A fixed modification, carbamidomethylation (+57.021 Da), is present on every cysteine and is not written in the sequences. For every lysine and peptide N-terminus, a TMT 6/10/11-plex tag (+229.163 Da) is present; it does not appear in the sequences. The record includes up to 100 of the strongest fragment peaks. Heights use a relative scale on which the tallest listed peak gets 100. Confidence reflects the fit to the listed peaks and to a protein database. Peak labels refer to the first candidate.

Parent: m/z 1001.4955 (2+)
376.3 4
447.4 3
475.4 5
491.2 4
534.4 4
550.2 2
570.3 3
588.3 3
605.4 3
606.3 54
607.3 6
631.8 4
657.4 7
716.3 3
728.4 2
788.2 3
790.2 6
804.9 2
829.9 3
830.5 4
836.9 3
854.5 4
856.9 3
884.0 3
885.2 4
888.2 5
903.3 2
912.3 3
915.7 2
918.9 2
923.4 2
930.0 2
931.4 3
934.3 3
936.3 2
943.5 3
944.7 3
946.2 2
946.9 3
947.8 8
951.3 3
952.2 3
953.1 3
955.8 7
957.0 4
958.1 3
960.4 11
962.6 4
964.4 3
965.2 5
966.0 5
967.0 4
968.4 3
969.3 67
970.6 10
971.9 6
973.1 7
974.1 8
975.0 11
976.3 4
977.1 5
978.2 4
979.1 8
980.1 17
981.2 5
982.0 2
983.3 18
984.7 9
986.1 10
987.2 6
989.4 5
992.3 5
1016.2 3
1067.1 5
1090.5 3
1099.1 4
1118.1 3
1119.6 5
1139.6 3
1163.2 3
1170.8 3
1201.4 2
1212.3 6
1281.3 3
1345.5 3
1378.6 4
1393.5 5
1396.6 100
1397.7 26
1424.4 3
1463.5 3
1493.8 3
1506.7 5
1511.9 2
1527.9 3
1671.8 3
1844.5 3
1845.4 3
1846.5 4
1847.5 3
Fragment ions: 491.2 (b2) | 588.3 (b3-H2O) | 606.3 (b3) | 607.3 (b3 M+1) | 790.2 (b5) | 885.2 (y7) | 968.4 (y8-H2O) | 969.3 (y8-NH3) | 986.1 (y8) | 987.2 (y8 M+1) | 1016.2 (b7) | 1378.6 (y12-H2O) | 1393.5 (b10) | 1396.6 (y12) | 1397.7 (y12 M+1) | 1506.7 (b11)
Hits:
* TCDPSPETYLLFSSR [secure]
Modifications: only the fixed ones | Elemental formula: C85[13C]4H137N20[15N]O29S | Calculated mass: 2000.9716 Da | Error: +2.4 ppm | From protein: Low-density lipoprotein receptor-related protein 4 (LRP4, O75096) | Organism: Homo sapiens | Neutral mass: 2000.976 Da

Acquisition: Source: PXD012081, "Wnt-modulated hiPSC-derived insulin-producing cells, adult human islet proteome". Sample source (organism): Homo sapiens. The sample: run type: fraction series; material: hiPSC-derived pancreatic endocrine cells and adult pancreatic islets (mixed in TMT pool); extract: basic pH reversed-phase peptide fraction. Cleaved with trypsin. Run on Orbitrap Fusion, fragmented with CID. Fragment masses are of low resolution, good to about 0.5 m/z.